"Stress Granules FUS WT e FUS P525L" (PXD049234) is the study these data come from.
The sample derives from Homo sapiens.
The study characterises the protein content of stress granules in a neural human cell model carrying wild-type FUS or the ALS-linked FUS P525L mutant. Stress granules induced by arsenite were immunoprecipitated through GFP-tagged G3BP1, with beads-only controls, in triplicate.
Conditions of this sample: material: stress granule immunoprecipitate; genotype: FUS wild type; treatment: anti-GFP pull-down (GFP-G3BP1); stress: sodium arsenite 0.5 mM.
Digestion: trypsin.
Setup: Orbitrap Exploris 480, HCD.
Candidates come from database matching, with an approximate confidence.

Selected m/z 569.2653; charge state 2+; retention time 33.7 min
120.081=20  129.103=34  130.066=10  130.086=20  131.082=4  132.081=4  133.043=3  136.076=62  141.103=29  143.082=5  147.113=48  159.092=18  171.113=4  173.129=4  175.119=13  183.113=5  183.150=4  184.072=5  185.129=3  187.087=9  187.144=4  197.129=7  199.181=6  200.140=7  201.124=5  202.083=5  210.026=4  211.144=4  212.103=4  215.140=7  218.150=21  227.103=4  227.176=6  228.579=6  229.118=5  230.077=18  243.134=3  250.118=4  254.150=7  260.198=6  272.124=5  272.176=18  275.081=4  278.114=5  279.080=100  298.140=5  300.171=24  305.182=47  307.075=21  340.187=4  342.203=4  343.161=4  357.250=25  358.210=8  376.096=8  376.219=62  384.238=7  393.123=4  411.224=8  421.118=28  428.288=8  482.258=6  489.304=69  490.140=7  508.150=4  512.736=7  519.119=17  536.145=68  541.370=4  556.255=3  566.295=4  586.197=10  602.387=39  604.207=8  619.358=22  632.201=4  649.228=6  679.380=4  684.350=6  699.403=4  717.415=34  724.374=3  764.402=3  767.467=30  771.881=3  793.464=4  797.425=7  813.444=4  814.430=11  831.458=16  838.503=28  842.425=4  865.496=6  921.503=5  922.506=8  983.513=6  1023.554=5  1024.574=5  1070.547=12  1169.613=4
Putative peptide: C[+39.9949]YNDLLASAK
How sure: 0.75
Annotation: a2 (279.080) | y5 (489.304) | b4 (536.145) | y4 (376.219) | Imm-Y (136.076) | y1 (147.113) | y3 (305.182) | y6 (602.387) | y7 (717.415) | y1-18 (129.103) | b3 (421.118) | y2 (218.150) | b2 (307.075) | y1-17 (130.086) | ND internal (230.077) | b4-17 (519.119) | y8 (831.458) | y8-17 (814.430) | y4-18 (358.210) | y2-18 (200.140) | LL-28 internal (199.181) | b5 (649.228) | LL internal (227.176) | ND-28 internal (202.083) | DL internal (229.118) | YN internal (278.114) | y2-17 (201.124) | YN-28 internal (250.118) | DLL internal (342.203) | b5-17 (632.201) | NDL internal (343.161) | a4 (508.150) | y7-18 (699.403) | a3 (393.123) | y8-18 (813.444) | LA internal (185.129)